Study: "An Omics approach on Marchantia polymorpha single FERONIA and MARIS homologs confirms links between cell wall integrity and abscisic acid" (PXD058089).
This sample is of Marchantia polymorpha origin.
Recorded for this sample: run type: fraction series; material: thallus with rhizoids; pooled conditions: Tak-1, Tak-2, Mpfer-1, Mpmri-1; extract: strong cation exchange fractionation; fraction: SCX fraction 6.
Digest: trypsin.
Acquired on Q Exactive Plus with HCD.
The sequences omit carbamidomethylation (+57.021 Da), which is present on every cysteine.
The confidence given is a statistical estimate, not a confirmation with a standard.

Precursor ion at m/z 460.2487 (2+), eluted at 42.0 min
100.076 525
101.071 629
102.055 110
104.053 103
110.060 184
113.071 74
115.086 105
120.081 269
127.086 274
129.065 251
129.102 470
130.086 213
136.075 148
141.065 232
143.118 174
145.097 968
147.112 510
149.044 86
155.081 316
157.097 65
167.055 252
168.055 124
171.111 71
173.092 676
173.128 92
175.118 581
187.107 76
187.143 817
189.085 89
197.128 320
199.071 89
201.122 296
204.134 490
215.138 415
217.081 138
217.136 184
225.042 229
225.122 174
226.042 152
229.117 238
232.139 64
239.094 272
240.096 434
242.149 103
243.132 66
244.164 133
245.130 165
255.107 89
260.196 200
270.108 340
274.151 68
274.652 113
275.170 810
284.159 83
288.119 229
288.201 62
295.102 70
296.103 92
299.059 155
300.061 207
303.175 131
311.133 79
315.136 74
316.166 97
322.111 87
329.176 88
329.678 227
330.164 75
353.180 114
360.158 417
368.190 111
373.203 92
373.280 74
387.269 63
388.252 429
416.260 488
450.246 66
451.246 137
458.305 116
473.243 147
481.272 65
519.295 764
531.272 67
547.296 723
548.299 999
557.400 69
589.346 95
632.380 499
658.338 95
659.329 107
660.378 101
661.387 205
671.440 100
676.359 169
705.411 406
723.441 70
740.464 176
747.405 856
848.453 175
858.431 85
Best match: ATDIMIAGK
Conf.: 0.99
Alternatives: none
Modified residues: none | Molecular formula: C39H70N10O13S | Theoretical neutral mass: 918.4845 Da | Precursor error: -1.7 ppm | Intensity explained: 37% | Bond coverage: 8 of 8 | From protein: Adenosylhomocysteinase (AXG93_4360s1170, A0A176W2L4) | Protein's organism: Marchantia polymorpha | Residues the ladder does not order: none
Explained peaks: M immonium at 104.053; y1-H2O at 129.102; y1-NH3 at 130.086; a2 at 145.097; y1 at 147.112; b2-H2O at 155.081; b2 at 173.092; y2-NH3 at 187.107; y2 at 204.134; internal IAG at 242.149; b3-H2O at 270.108; y3 at 275.170; b3 at 288.119; internal MIA at 316.166; internal TDI at 330.164; internal DIM at 360.158; y4 at 388.252; parent-H2O²⁺ at 451.246; internal DIMI at 473.243; y5 at 519.295; y6 at 632.380; y7 at 747.405; y8 at 848.453